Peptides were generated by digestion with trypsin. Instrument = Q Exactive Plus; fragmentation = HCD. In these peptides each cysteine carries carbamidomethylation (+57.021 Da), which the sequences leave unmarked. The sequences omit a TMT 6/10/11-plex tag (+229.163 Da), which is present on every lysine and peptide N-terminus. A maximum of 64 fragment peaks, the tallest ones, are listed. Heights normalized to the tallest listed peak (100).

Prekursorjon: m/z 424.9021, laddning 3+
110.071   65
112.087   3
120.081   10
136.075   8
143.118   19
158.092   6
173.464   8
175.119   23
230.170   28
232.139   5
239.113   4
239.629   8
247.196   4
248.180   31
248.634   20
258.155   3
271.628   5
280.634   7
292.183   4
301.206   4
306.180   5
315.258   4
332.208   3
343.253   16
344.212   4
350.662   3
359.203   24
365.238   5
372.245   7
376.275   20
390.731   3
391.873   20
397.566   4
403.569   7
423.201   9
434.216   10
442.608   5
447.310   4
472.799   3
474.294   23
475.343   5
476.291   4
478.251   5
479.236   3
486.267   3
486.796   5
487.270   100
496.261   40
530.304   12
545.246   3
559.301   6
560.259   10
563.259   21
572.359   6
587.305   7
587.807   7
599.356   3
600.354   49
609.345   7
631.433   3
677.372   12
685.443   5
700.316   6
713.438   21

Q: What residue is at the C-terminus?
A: Arginine [R].

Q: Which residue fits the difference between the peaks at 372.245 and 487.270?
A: The peaks are 115.025 apart, matching aspartate (D) with residue mass 115.027.

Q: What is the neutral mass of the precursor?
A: 1271.684 Da [(m/z − 1.00728) × 3].

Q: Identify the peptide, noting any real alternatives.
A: AADLLHTM(+15.99)R (prob. 0.99)

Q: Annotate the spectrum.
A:
- immonium H, 110.071
- immonium R-NH3, 112.087
- y1-NH3, 158.092
- y1, 175.119
- tag ion, 230.170
- y4-CH4SO++, 248.634
- y2-CH4SO, 258.155
- y4-H2O++, 271.628
- y4++, 280.634
- b1, 301.206
- y3-CH4SO, 359.203
- b2, 372.245
- p-CH4SO+++, 403.569
- y3, 423.201
- b3, 487.270
- y4-CH4SO, 496.261
- y4, 560.259
- a4, 572.359
- b4, 600.354
- y5-CH4SO, 609.345
- a5, 685.443
- b5, 713.438

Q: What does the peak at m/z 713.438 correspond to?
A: The ion b5 accounts for m/z 713.438: the first 5 residues (AADLL), charge 1+.

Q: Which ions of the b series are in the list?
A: b1, b2, b3, b4 and b5.

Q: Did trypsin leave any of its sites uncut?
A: Missed sites: 0.

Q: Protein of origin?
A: Serum paraoxonase/arylesterase-like protein (CTHT_0068650, G0SH45, Chaetomium thermophilum), residues 340 to 348.